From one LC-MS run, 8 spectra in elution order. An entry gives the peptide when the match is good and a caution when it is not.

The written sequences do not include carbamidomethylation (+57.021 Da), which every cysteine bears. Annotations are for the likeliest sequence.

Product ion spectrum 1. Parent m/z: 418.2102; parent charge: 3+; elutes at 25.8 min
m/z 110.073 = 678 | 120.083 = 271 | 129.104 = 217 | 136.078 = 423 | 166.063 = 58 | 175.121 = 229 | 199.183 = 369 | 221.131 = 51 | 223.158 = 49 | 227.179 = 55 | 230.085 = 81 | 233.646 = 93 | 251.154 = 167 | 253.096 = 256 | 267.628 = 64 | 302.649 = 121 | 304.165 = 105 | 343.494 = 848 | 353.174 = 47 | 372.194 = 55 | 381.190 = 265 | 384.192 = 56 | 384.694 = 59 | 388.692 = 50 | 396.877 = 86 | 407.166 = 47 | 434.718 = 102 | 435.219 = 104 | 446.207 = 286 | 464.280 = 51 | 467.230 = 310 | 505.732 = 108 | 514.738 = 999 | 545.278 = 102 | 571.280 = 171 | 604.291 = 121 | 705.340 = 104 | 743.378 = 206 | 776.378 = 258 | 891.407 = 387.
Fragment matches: y1 +R (175.121), y2 +E (304.165), y6 (743.378), y6(2+) (372.194), y9(2+) +M(ox)AK (545.278), prec-64(3+) (396.877), imm Y (136.078)
Top hit: YM(ox)AKPNEVER
Estimated confidence: more likely than not

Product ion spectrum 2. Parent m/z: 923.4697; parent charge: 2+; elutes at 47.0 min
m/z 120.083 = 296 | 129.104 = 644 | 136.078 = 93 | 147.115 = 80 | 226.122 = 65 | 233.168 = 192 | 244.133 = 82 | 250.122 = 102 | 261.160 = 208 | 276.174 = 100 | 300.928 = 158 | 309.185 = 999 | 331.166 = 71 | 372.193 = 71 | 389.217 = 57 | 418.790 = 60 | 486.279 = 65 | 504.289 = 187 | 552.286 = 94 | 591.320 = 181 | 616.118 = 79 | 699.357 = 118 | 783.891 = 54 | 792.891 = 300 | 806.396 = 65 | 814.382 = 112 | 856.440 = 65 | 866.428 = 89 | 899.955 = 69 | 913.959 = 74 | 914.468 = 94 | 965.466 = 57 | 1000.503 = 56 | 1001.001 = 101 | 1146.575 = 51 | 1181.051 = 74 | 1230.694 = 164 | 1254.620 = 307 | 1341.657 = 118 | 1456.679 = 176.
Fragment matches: y1 +K (147.115), y3 +QN (389.217), y4 +Y (552.286), y5 +F (699.357), y6 +D (814.382), y10 (1254.620), y11 +S (1341.657), y12 +D (1456.679), y14(2+) +FK (866.428), b2 +LF (261.160), b4 +KD (504.289), b5 +S (591.320), b10 (1146.575), b13(2+) +FYQ (792.891), y1-18 (129.104), y2-17 (244.133), y3-17 (372.193), b4-18 (486.279), b13-18(2+) (783.891), a2 (233.168), prec-18(2+) (913.959), prec-17(2+) (914.468), internal FK (276.174), internal KDS (331.166), imm F (120.083), imm Y (136.078)
Top hit: LFKDSPETLDFYQNK via the M+1 peak
Estimated confidence: almost certain

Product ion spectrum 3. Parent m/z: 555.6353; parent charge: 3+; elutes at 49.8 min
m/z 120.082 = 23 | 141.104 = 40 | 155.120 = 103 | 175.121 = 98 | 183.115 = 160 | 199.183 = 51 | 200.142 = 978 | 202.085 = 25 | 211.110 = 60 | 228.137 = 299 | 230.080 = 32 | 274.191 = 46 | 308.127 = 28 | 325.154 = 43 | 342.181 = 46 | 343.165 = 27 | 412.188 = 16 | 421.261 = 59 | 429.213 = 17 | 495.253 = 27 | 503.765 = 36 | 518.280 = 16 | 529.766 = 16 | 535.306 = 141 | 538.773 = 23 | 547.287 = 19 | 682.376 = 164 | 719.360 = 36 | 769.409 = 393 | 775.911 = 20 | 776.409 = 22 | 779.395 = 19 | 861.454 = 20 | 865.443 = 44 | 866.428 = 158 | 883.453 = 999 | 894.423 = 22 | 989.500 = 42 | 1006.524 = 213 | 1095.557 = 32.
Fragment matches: y4 (547.287), y7 +SLN (861.454), y9 +SF (1095.557), y12(2+) +DNI (719.360), a2 (199.183), imm F (120.082)
Top hit: ILDNISFSLNREDK via the M+1 peak
Estimated confidence: about even

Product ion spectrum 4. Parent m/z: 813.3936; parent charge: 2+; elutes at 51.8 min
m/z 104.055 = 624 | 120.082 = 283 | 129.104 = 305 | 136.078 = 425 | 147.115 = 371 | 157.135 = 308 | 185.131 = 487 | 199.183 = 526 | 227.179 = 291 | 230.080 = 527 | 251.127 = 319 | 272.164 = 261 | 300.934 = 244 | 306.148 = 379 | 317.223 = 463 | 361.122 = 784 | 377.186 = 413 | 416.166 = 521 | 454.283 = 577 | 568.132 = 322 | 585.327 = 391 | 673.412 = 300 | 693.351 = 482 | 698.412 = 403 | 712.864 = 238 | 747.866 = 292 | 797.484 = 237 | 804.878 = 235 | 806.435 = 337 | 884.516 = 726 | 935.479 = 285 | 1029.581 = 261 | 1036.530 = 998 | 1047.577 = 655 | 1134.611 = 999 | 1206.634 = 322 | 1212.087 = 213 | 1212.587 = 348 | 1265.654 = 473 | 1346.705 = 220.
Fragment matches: y1 +K (147.115), y3 +GL (317.223), y4 +H (454.283), y5 +M (585.327), y6 +L (698.412), y7 +V (797.484), y8 +S (884.516), y9 +Y (1047.577), y10 +S (1134.611), y11 +M (1265.654), y13(2+) +NN(deam) (747.866), b3 +MNN(deam) (361.122), y1-18 (129.104), prec-17(2+) (804.878), internal NN(deam) (230.080), imm M (104.055), imm Y (136.078)
Top hit: MNN(deam)MSYSVLMHGLK
Estimated confidence: about even
Competing matches: MN(deam)NMSYSVLMHGLK (less likely)
The peaks do not settle the modification site.

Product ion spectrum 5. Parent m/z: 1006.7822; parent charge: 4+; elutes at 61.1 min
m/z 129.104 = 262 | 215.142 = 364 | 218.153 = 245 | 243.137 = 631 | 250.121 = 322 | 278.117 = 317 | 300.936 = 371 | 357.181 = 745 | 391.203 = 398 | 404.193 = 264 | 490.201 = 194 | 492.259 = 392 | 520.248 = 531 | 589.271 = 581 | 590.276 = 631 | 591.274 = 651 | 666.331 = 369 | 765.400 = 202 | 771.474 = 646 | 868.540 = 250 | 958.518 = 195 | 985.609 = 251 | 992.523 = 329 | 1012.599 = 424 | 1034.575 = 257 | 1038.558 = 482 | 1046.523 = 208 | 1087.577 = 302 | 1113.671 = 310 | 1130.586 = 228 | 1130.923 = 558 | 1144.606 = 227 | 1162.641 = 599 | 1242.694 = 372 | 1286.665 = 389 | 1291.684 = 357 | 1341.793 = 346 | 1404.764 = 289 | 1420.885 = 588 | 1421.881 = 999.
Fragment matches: y2 +AK (218.153), y7 (771.474), y9 +TL (985.609), y10 +Q (1113.671), y11 +E (1242.694), y12 +V (1341.793), y19(2+) (1034.575), y29(3+) (1038.558), y30(3+) +F (1087.577), y31(3+) +E (1130.586), b2 +LE (243.137), b3 +N (357.181), b4 +Y (520.248), y1-18 (129.104), a2 (215.142), internal NYL (391.203), y31(3+) isotope (1130.923)
Top hit: LENYLEFPDICPHGGVIPDKDGTIVEQTLPTLIEAK via the M+2 peak
Estimated confidence: highly likely

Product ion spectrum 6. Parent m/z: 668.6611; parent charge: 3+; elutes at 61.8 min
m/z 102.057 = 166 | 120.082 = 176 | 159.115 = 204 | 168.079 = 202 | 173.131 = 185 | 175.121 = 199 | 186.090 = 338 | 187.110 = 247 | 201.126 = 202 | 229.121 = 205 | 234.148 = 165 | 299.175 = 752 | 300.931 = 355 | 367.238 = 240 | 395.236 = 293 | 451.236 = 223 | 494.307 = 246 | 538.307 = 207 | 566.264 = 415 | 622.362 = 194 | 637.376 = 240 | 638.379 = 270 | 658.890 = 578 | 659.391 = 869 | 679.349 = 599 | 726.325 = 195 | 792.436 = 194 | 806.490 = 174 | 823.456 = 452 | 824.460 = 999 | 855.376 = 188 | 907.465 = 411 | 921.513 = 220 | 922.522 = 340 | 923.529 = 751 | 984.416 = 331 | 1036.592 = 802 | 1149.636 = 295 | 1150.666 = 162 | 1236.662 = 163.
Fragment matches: y1 +R (175.121), y3 +FE (451.236), y4 +D (566.264), y5 +L (679.349), y6 +I (792.436), y7 +D (907.465), b6 (726.325), b7 +E (855.376), b8 +E (984.416), imm E (102.057), imm F (120.082)
Top hit: AHW(diox)DIAEELDILDFER
Estimated confidence: more likely than not

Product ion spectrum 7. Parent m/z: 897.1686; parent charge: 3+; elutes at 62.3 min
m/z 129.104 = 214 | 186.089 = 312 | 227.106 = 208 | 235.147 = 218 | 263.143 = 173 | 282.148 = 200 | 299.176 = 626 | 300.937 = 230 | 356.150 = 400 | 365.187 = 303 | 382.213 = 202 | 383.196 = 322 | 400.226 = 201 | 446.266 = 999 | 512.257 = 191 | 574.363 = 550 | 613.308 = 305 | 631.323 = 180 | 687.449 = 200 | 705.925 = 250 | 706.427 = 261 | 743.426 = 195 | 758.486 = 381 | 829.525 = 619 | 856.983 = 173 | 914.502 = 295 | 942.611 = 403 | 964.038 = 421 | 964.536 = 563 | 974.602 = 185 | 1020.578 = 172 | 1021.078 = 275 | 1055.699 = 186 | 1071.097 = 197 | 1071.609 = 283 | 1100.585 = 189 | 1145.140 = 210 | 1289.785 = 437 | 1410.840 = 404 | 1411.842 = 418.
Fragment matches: y4 (446.266), y5 +K (574.363), y6 +I (687.449), y7 +A (758.486), y8 +A (829.525), y9 +I (942.611), y10 +I (1055.699), y13 +PEE (1410.840), y13(2+) (705.925), y16(2+) +TSN (856.983), y17(2+) +D (914.502), y18(2+) +V (964.038), y19(2+) +I (1020.578), y20(2+) +T (1071.097), b2 +QG (186.089), b3 +L (299.176), b4 +T (400.226), y1-18 (129.104), b3-17 (282.148), b4-18 (382.213), b4-17 (383.196), b6-17 (631.323), b7-18 (743.426), internal PE (227.106), internal PEE (356.150), y13(2+) isotope (706.427), y18(2+) isotope (964.536), y19(2+) isotope (1021.078), y13 isotope (1411.842)
Top hit: QGLTFTIVDTSNPEEIIAAIKPTTK via the M+2 peak
Estimated confidence: almost certain

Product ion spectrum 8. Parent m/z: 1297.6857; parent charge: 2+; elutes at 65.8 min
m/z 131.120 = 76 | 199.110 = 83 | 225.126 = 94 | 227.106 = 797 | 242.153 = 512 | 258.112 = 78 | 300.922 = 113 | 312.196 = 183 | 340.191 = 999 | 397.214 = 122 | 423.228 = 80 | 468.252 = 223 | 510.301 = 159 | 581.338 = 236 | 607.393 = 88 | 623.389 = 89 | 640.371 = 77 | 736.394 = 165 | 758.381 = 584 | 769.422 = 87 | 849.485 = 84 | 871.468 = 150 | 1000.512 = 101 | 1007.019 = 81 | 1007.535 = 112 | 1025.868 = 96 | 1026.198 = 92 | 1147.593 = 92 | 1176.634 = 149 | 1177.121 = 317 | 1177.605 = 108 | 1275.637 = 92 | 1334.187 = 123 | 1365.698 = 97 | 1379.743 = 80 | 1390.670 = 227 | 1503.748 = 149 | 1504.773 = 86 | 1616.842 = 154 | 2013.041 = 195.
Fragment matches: y6 (758.381), y7 +L (871.468), y8 +E (1000.512), y9 +F (1147.593), y10 +Q (1275.637), y11 +D (1390.670), y12 +I (1503.748), y13 +L (1616.842), y17 (2013.041), y17(2+) (1007.019), b2 +IQ (242.153), b4 +PE (468.252), b5 +I (581.338), b2-17 (225.126), internal PEI (340.191), internal IPDA (397.214), internal PDAIL (510.301), internal PDAILI (623.389)
Top hit: IQPEIPDAILIDQFELPSTYYK via the M+1 peak
Estimated confidence: highly likely

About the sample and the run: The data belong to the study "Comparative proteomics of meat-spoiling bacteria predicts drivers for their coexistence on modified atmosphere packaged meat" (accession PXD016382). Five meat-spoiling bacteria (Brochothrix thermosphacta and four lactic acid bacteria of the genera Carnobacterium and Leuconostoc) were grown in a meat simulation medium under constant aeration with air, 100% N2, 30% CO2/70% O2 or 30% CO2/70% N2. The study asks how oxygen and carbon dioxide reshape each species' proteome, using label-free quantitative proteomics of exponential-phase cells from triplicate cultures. Experimental condition: material: bacterial cells; medium: meat simulation medium; time: exponential growth phase. Cleaved with trypsin. Spectra were recorded on Q Exactive HF-X using HCD fragmentation.